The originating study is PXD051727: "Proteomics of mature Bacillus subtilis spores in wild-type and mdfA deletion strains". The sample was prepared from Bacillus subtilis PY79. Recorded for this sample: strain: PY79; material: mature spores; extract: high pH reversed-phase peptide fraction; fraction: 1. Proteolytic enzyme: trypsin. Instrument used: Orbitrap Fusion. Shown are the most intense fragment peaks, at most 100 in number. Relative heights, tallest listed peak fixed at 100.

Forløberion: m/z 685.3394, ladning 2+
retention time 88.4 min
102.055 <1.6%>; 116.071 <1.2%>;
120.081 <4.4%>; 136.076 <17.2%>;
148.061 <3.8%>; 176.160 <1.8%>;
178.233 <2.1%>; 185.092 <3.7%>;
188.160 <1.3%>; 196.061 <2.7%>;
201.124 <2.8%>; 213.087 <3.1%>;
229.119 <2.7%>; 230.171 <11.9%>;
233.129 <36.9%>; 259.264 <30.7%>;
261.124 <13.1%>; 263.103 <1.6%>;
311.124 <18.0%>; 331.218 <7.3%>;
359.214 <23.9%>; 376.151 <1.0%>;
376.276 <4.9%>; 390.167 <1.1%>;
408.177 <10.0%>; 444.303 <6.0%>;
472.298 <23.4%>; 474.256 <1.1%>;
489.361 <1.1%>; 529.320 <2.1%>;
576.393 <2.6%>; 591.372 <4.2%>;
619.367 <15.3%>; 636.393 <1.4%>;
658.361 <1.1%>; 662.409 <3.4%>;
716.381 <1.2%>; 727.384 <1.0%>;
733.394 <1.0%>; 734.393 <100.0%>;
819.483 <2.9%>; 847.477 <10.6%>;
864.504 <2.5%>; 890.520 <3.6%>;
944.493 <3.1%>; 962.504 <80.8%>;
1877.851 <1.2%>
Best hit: (tmt)-ELFDIDPYE
Estimated confidence: 99%
PTMs: a TMT 6/10/11-plex tag on the N-terminus
Precursor error: -0.7 ppm
Matched intensity: 86%
Protein: Transcriptional regulator SplA (splA, P37955)
Position in protein: 71-79
Organism: Bacillus subtilis
Stretches of unproven order: none
Peak labels:
102.06  imm. E
120.08  imm. F
136.08  imm. Y
148.06  y_1
185.09  internal-DP-CO
201.12  internal-DI-CO
213.09  internal-DP
229.12  internal-DI
230.17  intact tag
233.13  internal-PY-CO
261.12  internal-PY
263.10  internal-FD
311.12  y_2
331.22  a_1
359.21  b_1
376.15  internal-DPY
390.17  y_3-H2O
408.18  y_3
444.30  a_2
472.30  b_2
591.37  a_3
619.37  b_3
716.38  b_4-H2O
734.39  b_4
819.48  a_5
847.48  b_5
944.49  b_6-H2O
962.50  b_6